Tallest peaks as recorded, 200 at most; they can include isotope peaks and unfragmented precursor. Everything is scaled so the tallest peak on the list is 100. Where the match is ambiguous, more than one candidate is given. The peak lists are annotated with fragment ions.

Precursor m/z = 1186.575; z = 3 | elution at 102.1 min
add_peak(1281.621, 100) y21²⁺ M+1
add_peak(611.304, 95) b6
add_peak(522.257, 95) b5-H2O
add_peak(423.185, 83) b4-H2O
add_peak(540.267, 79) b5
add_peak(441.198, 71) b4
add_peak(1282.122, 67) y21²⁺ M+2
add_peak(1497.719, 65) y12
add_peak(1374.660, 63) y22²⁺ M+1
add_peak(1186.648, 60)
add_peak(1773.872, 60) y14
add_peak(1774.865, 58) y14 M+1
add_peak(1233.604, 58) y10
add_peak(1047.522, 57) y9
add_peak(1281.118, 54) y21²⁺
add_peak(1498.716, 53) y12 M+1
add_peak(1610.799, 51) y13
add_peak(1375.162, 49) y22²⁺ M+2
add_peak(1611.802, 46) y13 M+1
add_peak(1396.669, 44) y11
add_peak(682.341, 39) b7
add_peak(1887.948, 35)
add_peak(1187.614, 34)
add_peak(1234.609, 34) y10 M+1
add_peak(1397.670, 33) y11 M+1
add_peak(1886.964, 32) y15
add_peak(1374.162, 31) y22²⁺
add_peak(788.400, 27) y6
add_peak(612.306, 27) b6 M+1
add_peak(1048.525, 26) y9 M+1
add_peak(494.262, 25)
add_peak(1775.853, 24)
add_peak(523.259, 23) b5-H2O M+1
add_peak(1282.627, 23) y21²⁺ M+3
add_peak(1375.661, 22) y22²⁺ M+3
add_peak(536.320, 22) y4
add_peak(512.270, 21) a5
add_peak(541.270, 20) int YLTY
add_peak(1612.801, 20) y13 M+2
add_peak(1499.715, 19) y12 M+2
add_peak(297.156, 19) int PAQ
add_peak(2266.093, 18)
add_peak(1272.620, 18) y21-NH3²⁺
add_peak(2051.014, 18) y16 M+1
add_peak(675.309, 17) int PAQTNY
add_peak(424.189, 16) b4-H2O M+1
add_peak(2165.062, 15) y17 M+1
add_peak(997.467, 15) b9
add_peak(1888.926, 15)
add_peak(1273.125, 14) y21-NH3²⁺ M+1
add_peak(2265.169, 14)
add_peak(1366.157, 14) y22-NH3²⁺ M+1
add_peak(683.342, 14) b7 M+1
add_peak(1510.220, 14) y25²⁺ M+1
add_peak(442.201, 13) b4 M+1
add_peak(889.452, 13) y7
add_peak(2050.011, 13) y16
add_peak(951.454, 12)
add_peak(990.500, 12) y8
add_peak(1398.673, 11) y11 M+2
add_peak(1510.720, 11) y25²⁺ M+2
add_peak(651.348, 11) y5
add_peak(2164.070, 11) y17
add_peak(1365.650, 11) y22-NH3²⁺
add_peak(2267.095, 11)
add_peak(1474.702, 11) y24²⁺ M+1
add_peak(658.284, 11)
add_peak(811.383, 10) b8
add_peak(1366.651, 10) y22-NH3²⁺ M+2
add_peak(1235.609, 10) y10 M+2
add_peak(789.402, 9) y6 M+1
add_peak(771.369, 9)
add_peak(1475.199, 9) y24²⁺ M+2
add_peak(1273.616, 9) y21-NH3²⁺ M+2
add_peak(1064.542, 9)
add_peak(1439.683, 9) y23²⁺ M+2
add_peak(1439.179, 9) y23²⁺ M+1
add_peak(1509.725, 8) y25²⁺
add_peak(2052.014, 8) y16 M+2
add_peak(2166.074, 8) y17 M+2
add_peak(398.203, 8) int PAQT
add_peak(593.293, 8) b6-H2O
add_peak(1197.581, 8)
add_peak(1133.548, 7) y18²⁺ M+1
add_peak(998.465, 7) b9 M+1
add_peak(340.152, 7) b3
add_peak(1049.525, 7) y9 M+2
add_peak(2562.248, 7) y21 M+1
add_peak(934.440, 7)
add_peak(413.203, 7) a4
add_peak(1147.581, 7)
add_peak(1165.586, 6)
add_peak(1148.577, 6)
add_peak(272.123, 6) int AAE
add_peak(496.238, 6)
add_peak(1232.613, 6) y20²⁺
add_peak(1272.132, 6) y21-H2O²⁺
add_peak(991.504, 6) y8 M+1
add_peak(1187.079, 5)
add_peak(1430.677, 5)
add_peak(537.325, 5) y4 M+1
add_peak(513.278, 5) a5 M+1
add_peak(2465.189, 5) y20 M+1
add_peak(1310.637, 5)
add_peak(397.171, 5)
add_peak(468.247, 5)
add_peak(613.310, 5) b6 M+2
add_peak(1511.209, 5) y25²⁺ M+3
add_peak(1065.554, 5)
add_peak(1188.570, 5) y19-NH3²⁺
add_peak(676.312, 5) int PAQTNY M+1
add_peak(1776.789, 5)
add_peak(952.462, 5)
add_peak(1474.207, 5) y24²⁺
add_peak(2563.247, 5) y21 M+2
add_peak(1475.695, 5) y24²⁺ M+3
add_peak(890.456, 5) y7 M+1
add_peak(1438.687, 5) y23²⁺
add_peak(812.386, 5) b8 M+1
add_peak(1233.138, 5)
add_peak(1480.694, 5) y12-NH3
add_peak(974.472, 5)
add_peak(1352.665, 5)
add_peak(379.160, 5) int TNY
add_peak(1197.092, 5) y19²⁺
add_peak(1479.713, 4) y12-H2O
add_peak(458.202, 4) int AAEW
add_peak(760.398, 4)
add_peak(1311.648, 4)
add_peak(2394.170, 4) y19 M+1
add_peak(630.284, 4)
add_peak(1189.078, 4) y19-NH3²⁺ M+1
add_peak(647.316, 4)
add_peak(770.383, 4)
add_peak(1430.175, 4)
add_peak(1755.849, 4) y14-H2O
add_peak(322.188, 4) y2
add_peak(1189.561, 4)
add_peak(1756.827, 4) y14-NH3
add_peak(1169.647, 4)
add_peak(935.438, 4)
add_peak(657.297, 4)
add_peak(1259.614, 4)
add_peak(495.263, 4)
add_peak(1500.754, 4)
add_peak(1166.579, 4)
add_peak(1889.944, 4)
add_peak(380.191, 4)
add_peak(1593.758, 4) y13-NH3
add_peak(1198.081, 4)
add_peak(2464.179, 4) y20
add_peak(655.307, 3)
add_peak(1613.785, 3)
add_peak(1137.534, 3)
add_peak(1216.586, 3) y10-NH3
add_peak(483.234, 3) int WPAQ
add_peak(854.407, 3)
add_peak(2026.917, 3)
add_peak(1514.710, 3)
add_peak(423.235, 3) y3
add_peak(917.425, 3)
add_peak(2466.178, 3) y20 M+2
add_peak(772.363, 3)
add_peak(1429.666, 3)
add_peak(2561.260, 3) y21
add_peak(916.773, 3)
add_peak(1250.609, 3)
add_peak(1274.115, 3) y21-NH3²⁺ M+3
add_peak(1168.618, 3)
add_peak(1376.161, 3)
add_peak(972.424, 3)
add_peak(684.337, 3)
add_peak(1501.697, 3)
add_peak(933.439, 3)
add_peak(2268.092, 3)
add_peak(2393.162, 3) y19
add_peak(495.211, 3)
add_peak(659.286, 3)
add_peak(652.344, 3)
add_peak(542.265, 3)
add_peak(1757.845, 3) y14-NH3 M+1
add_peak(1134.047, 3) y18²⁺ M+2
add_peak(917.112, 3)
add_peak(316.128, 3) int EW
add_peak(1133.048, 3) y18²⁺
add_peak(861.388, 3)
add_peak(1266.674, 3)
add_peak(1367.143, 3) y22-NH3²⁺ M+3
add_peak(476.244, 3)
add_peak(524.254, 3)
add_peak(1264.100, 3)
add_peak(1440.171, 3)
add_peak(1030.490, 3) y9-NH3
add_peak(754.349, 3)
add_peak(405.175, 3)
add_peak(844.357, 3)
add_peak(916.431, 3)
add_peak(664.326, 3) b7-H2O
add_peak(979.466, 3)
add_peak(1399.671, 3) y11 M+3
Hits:
  [Gln->pyro-Glu]-QIDTVAAEWPAQTNYLYLTYWGTTHDLTFR, secure
Molecular formula: C166H233N39O49
Calculated mass: 3556.6939 Da
Cleavages seen: 26 of 29
From protein: Multifunctional protein CAD (CAD, P27708)
Residues: 902-931
Precursor neutral mass: 3556.703 Da

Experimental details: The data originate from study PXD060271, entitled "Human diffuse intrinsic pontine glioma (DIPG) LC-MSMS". Sample from Homo sapiens. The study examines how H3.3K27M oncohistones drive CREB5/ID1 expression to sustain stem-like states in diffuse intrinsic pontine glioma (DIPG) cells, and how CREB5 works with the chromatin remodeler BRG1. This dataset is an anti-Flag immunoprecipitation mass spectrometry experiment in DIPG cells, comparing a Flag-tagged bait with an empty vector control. For digestion, trypsin was used. The spectra come from Q Exactive HF, and fragmentation was by HCD.